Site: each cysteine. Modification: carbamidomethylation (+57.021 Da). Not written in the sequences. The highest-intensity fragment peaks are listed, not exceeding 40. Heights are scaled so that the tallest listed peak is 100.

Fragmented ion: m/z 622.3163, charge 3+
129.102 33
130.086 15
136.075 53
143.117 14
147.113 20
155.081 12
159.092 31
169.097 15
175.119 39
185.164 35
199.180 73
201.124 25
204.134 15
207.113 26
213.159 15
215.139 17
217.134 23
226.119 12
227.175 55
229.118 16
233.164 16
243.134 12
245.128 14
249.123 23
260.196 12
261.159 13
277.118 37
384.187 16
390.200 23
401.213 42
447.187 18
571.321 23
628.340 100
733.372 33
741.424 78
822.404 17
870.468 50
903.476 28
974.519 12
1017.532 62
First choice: VLPFSDTMAGLTNEELK
Confidence in the match: good
Modified residues: none
Molecular formula: C82H133N19O28S
Calculated mass: 1863.9288 Da
Intensity explained: 17%
Cleavages seen: 6 of 16
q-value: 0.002
Protein match: Vesicle-fusing ATPase (PANT1444_LOCUS8166, A0A7S0EJ99)
Protein positions: 203-219
Species: Phaeocystis antarctica
Stretches of unproven order: V1-L2, P3-M8, G10-L11, T12-E15
Identified fragments: 129.102 is y1-H2O; 130.086 is y1-NH3; 147.113 is y1; 185.164 is a2; 213.159 is b2; 260.196 is y2; 733.372 is y6; 903.476 is y8; 974.519 is y9
Further peaks fit a co-eluting peptide: LLFELGGIPER [z=2] - 175.119 is y1; 227.175 is b2; 401.213 is y3; 571.321 is y5; 628.340 is y6; 741.424 is y7; 870.468 is y8; 1017.532 is y9

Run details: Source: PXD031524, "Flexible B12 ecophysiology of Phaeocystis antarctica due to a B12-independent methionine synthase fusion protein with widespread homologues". The sample analysed here came from Phaeocystis antarctica. Digestion of the proteins employed trypsin. MS/MS acquired on Q Exactive.